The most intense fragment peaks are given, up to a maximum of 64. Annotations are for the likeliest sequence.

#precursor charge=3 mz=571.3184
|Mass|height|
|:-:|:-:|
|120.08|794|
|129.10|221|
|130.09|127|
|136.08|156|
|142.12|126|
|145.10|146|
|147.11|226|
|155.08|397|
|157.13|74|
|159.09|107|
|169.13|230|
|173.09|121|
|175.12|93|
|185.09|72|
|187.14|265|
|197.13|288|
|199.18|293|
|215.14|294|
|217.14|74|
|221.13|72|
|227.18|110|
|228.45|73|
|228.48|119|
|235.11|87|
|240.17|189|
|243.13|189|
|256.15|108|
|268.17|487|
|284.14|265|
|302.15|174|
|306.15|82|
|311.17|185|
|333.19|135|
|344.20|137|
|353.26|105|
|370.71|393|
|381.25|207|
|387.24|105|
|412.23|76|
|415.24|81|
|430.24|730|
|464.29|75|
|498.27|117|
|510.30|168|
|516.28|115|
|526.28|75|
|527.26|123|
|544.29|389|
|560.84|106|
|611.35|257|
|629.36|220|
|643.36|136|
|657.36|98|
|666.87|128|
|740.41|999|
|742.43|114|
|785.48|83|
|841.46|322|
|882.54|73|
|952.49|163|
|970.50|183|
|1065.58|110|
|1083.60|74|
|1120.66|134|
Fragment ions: 120.08 immonium F | 129.10 y1-H2O | 130.09 y1-NH3 | 147.11 y1 | 155.08 internal-PG | 159.09 immonium W | 187.14 a2 | 197.13 b2-H2O | 199.18 internal-IL-CO | 215.14 b2 | 227.18 internal-IL | 243.13 internal-LE | 268.17 internal-PGI | 284.14 internal-PW | 302.15 internal-FPG | 311.17 internal-PVN | 333.19 y2 | 344.20 b3-H2O | 370.71 y6²⁺ | 381.25 internal-PGIL | 412.23 y7-H2O²⁺ | 415.24 internal-FPGI | 430.24 y3 | 498.27 b5-H2O | 510.30 internal-PGILE | 516.28 b5 | 526.28 y4-H2O | 527.26 y4-NH3 | 544.29 y4 | 611.35 b6-H2O | 629.36 b6 | 643.36 y5 | 666.87 y12-H2O²⁺ | 740.41 y6 | 841.46 y7 | 952.49 y8-H2O | 970.50 y8 | 1065.58 y9-H2O
Candidate peptides:
1) LTFPGILETPVNPWK - 99%
Modified residues: none; Molecular formula: C83H126N18O21; Calculated monoisotopic mass: 1710.9345 Da; Explained intensity: 78%; Bonds covered: 11 of 14; Precursor neutral mass: 1710.933 Da

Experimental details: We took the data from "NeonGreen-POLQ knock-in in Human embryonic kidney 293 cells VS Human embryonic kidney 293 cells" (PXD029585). The analysed material came from Homo sapiens. Sample details: strain: HEK-293T; material: nuclear extract; extract: mNeonGreen-Trap immunoprecipitation. Digestion protease: trypsin. The fragmentation method was HCD, and the measurements were made on Orbitrap Exploris 480.